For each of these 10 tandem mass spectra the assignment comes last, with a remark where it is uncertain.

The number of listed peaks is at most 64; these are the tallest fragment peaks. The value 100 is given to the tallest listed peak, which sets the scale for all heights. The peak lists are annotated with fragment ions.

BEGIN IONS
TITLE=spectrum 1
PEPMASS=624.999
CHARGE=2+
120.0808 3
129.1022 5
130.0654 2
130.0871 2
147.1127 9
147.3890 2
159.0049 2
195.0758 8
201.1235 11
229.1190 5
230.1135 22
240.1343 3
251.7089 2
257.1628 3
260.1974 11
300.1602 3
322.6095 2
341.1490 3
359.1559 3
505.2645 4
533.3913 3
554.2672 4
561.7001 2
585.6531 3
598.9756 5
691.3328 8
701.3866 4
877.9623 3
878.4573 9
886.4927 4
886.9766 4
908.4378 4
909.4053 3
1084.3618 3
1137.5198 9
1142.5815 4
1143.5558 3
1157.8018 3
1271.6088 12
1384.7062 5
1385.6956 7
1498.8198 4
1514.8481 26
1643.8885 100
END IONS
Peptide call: no reliable match

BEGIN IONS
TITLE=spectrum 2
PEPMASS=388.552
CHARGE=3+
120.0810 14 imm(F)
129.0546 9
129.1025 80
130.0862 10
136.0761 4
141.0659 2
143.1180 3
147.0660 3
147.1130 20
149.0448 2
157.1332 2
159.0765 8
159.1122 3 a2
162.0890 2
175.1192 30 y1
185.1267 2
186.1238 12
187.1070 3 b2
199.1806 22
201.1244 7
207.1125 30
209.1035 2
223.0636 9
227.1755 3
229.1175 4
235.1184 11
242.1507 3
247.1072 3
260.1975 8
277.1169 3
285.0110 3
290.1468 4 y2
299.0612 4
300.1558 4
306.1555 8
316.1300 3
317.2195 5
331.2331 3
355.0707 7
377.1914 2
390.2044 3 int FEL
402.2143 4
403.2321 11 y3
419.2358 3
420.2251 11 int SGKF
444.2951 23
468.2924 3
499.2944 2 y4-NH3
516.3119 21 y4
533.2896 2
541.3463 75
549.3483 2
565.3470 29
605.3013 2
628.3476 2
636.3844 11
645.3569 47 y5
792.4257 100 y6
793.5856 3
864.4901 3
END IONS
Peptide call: VSGKFELLDR [0.98]
Theoretical neutral mass: 1162.6346 Da; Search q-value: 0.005; Residues whose order the peaks leave open: V1-S2, G3-K4

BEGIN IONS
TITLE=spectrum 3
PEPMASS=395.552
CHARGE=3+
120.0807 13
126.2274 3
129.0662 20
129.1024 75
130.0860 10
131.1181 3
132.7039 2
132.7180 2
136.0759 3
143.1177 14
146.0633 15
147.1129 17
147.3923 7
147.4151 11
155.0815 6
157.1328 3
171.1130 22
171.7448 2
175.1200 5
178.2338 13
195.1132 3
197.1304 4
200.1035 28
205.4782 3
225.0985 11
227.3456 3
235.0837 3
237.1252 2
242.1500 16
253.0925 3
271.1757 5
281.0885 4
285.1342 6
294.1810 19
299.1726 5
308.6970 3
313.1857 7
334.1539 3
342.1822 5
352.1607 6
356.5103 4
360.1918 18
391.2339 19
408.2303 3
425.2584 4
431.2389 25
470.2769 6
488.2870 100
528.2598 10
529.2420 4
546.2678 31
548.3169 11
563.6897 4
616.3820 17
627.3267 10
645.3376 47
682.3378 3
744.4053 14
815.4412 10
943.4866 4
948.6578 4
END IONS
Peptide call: unidentified

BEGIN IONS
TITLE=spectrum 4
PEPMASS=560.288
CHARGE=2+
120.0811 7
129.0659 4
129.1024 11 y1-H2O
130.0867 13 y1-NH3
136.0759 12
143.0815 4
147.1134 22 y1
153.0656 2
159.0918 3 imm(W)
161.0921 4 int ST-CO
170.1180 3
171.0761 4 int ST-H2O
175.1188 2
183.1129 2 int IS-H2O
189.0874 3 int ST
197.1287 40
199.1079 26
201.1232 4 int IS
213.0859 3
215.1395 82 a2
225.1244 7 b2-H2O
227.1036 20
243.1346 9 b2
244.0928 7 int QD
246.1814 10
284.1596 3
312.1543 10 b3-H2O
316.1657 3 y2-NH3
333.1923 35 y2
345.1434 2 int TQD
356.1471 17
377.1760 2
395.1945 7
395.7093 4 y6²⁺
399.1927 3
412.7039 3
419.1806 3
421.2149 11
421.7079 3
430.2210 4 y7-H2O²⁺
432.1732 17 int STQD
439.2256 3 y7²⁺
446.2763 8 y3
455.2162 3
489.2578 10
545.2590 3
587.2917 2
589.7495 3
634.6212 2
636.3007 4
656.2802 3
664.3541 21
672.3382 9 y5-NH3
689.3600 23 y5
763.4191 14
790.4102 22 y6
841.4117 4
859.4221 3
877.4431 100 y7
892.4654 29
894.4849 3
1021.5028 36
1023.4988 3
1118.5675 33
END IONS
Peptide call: EISTQDIWK [0.95]
Theoretical neutral mass: 1118.5608 Da; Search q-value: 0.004; Residues whose order the peaks leave open: E1-I2, Q5-D6

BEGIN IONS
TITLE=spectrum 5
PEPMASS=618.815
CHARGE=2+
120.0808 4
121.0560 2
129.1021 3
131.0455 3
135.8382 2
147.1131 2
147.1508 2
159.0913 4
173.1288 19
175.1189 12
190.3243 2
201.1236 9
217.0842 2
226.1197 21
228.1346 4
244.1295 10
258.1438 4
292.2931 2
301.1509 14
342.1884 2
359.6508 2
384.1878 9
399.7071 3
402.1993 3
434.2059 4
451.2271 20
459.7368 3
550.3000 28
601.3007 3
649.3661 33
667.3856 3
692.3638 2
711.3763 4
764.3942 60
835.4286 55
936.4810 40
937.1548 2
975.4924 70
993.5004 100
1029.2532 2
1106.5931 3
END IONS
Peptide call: no confident match

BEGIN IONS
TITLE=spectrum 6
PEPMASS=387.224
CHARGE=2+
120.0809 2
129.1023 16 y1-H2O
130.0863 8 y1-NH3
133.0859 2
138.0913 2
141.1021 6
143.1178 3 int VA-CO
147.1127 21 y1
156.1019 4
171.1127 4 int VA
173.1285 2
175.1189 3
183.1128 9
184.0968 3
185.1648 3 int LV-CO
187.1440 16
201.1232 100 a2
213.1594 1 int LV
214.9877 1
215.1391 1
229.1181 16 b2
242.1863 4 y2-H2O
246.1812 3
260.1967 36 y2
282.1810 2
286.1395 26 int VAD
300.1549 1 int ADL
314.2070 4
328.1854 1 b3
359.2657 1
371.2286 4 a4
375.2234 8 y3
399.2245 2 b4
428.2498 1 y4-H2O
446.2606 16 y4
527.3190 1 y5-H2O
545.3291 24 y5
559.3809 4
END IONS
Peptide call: DLVADLK [0.80]; anything else [0.20]

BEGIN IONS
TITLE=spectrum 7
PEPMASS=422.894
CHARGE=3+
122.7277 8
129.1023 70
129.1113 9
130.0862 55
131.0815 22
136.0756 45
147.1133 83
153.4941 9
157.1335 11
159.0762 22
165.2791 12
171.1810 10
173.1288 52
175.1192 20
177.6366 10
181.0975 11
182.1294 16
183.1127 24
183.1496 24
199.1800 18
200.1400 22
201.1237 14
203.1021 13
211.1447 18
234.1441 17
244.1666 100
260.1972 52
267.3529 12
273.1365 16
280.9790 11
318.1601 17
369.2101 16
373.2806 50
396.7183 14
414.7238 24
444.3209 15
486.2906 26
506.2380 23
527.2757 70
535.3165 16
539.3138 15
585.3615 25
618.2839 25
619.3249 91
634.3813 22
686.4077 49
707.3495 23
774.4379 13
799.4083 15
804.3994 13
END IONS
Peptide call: none found

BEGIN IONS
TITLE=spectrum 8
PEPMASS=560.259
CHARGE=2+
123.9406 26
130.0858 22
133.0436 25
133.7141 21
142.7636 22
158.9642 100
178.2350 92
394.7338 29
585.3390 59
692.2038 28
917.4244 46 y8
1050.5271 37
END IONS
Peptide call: MAQDGVVDER [0.60]; anything else [0.40]

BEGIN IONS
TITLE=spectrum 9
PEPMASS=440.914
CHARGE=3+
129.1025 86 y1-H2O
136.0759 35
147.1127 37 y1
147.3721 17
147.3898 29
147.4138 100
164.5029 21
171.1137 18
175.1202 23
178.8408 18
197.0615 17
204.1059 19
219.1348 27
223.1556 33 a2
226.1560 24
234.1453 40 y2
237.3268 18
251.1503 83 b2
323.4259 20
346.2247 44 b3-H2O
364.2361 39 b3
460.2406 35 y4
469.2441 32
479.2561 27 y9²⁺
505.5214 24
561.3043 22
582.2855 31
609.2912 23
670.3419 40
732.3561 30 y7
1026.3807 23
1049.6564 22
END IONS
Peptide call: HLIPKASNPESK [0.95]
Theoretical neutral mass: 1319.7197 Da; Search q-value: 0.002; Residues whose order the peaks leave open: H1-L2, P4-K5, A6-N8, P9-E10

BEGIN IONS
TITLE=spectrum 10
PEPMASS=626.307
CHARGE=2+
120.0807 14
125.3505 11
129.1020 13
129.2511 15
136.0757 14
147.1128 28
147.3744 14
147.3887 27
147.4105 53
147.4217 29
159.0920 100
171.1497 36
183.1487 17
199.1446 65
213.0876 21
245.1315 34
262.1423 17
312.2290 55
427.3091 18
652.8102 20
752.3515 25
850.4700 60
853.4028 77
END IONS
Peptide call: no reliable match

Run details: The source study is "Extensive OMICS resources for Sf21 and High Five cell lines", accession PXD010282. The study's record names Spodoptera frugiperda and Trichoplusia ni. Enzyme: trypsin. The peak lists were processed by MaxQuant, which moves fragments of known charge to their 1+ m/z.